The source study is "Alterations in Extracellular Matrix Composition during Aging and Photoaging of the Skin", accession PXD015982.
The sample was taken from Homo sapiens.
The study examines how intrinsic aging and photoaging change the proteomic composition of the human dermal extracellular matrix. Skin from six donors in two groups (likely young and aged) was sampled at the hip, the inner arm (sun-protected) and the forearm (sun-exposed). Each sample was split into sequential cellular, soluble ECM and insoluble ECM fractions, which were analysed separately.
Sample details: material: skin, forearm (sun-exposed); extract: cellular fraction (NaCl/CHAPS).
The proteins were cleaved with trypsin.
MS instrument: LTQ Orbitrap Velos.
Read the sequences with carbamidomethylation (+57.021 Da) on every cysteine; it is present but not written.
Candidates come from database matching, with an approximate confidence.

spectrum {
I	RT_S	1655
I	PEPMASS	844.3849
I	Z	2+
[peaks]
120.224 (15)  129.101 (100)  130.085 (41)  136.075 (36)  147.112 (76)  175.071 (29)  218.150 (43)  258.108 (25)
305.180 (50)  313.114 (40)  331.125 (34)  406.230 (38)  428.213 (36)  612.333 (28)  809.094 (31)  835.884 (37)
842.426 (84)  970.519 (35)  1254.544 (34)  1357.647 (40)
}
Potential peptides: {"DSQEEEKTEALTSAK plus a sodium ion in place of a proton (+21.982 Da), site not determined": "90%"}
Measured neutral mass: 1686.755 Da
Peaks accounted for: 129.101 is y1-H2O, 842.426 is y8, 147.112 is y1, 305.180 is y3, 218.150 is y2, 130.085 is y1-NH3, 313.114 is b3-H2O, 1357.647 is y12, 406.230 is y4, 970.519 is y9, 331.125 is b3, 175.071 is a2, 258.108 is QE internal